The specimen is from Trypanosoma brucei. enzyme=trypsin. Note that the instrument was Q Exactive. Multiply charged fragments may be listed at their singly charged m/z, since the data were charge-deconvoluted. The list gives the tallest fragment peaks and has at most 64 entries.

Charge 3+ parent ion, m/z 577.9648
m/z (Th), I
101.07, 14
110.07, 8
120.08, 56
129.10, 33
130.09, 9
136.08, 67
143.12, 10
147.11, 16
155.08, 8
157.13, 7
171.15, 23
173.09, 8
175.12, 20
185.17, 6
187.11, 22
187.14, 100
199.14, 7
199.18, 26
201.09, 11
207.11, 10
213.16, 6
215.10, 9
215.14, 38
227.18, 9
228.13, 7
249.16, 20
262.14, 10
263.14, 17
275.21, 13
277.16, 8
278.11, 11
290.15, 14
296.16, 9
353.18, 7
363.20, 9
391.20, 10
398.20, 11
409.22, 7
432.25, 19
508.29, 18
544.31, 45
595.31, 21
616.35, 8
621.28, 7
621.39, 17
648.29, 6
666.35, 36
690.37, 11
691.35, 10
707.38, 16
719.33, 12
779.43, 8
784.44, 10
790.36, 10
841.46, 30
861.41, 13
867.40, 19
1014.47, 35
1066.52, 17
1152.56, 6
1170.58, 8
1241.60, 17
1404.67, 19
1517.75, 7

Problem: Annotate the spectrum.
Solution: 120.08: imm. F, 129.10: y1-H2O, 130.09: y1-NH3, 136.08: imm. Y, 147.11: y1, 155.08: internal-PG, 187.11: y3-NH3++, 187.14: a2, 199.18: internal-LL-CO, 215.14: b2, 227.18: internal-LL, 228.13: internal-GGI, 249.16: internal-LY-CO, 275.21: y2, 277.16: internal-LY, 278.11: internal-YGG, 391.20: internal-LYGG, 398.20: internal-PGDK, 544.31: y5, 707.38: y6, 867.40: y7, 1014.47: y8, 1241.60: y11, 1404.67: y12, 1517.75: y13

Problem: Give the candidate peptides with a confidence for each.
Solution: TLLYGGIFC(cam)YPGDKK (very high)

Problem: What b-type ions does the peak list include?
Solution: b2.

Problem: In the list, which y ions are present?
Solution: y1, y2, y5, y6, y7, y8, y11, y12 and y13.

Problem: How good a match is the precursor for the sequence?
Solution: The calculated m/z comes out at 577.9640, for an error of +1.4 ppm.